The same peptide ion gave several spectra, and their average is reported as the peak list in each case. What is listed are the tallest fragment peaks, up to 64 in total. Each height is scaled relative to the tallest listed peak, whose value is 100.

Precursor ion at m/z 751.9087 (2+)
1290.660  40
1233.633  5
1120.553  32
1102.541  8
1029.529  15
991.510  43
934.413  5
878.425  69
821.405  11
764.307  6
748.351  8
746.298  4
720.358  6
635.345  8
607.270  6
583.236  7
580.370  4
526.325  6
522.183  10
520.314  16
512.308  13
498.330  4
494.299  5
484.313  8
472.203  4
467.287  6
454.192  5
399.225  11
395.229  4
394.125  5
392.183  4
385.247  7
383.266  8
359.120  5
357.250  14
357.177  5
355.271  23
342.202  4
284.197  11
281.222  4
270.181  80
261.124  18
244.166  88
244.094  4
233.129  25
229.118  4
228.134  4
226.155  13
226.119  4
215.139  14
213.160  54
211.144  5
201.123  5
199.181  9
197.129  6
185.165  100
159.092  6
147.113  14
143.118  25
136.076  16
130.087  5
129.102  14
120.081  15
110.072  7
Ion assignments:
147.113 → y1 +K
244.166 → y2 +P
357.250 → y3 +L
520.314 → y4 +Y
635.345 → y5 +D
821.405 → y7 +AD
878.425 → y8 +G
991.510 → y9 +L
1120.553 → y10 +E
1233.633 → y11 +L
1290.660 → y12 +G
213.160 → b2 +VL
270.181 → b3 +G
383.266 → b4 +L
512.308 → b5 +E
129.102 → y1-18
130.087 → y1-17
226.155 → y2-18
1102.541 → y10-18
494.299 → b5-18
185.165 → a2
355.271 → a4
484.313 → a5
211.144 → internal LP
244.094 → internal GAD
284.197 → internal LGL
357.177 → internal LGAD
359.120 → internal GADD
392.183 → internal DYL
394.125 → internal DDY
136.076 → Y immonium
Sequences that fit:
1) VLGLELGADDYLPK: 50%
2) IVGLEIGADDYIPK: 50%
Another sequence also explains some of the peaks.

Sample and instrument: The sample comes from Escherichia coli. Fragmentation | HCD.